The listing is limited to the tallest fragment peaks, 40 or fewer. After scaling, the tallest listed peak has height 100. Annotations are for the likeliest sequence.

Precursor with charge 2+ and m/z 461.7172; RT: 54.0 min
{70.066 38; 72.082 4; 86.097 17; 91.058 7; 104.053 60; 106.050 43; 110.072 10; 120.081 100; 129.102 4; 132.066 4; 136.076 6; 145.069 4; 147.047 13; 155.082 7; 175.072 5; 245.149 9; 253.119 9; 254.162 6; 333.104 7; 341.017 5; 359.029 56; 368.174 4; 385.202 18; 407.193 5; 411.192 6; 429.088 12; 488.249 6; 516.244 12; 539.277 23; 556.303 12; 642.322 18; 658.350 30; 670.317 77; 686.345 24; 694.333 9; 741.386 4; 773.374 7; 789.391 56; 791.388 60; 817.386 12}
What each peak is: imm P = 70.066, imm M = 104.053, y(1) = 106.050, imm F = 120.081, int PG = 155.082, y(2) = 253.119, int PR = 254.162, b(3)-NH3 = 368.174, b(3) = 385.202, y(4) = 407.193, a(4) = 488.249, b(4) = 516.244, int PRMPG = 539.277, a(6) = 642.322, b(6) = 670.317, int PRMPGF = 686.345, y(6) = 694.333, y(7)-H2O = 773.374, a(7) = 789.391, y(7) = 791.388, b(7) = 817.386
Peptide candidates: {"MPRMPGFS": "99%"}
PTMs: none
Theoretical neutral mass: 921.4201 Da
Bond coverage: 6 of 7
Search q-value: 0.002
Source protein: Enamelin (ENAM, Q9NRM1)
Position in protein: 44-51
Stretches of unproven order: P5-G6

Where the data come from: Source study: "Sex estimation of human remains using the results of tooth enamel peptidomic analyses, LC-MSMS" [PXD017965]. Origin (species): Homo sapiens. The study tests whether LC-MS/MS peptidomics of tooth enamel can estimate the sex of human remains by detecting X- and Y-chromosome amelogenin peptides. Teeth from 23 individuals of different archaeological age, preservation state and tooth generation (deciduous and permanent) were acid-etched and analysed. Two teeth were etched three times in succession; the others were etched once. Sample details: material: tooth enamel (archaeological remains). Keep in mind that nobody digested this sample with a protease before measuring it. The mass spectrometer used for acquisition was Q Exactive.